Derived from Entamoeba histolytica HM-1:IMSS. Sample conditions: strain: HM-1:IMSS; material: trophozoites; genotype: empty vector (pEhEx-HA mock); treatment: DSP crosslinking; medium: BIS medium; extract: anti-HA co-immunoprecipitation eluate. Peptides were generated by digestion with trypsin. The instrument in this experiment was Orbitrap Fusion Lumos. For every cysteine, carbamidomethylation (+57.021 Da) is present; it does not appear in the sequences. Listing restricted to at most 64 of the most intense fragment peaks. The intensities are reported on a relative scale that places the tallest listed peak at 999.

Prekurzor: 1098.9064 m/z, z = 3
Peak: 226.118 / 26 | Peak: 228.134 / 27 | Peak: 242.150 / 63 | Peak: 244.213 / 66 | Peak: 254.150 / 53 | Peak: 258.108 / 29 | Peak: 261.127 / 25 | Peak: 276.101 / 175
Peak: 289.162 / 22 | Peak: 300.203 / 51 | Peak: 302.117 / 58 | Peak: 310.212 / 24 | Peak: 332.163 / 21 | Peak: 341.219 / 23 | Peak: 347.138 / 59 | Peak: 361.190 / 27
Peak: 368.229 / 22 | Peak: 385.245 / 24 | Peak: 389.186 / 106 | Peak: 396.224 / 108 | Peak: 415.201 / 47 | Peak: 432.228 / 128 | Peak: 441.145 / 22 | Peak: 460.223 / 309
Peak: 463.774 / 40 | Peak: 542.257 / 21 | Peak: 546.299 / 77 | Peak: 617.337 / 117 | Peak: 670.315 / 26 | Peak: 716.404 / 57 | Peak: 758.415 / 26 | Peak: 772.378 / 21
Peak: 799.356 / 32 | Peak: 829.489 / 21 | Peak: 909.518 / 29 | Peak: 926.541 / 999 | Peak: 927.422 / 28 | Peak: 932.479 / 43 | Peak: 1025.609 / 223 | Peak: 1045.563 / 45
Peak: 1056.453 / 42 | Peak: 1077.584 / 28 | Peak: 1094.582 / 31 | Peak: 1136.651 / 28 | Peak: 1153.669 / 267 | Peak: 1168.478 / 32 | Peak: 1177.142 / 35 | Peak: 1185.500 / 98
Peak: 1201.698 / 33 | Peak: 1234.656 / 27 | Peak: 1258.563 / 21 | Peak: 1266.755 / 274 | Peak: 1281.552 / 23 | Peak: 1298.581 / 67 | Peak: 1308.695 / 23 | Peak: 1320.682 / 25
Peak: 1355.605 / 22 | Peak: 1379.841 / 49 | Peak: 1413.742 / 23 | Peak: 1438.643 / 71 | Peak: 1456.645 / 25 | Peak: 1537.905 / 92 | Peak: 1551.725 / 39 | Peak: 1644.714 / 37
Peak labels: 228.134 = internal QV, 242.150 = internal LQ, 258.108 = internal QE, 261.127 = internal M[+15.9949]L, 276.101 = b3, 289.162 = y2, 310.212 = internal VPL, 332.163 = internal AM[+15.9949]L, 341.219 = internal LQV, 361.190 = a4, 385.245 = internal IGTI, 389.186 = b4, 396.224 = b5-CH4SO, 432.228 = a5, 460.223 = b5, 463.774 = y9++, 542.257 = internal PNTTQ, 546.299 = y5, 617.337 = y6, 670.315 = internal PNTTQQ, 716.404 = y7, 829.489 = y8, 909.518 = y9-NH3, 926.541 = y9, 1025.609 = y10, 1136.651 = y11-NH3, 1153.669 = y11, 1258.563 = b12, 1266.755 = y12, 1379.841 = y13, 1537.905 = y15, 1644.714 = b15
Likeliest peptide: GAM[+15.9949]LAPNTTQQEQEEIGTILQVPLVAGTVNR, probability 99%
Mods: oxidation on M3
Formula: C140H236N40O49S
Share of listed intensity explained: 74%
Neutral mass: 3293.697 Da
Order not shown by the fragments: G1-M3, P6-E12, Q13-E15, G17-T18, G27-V29, N30-R31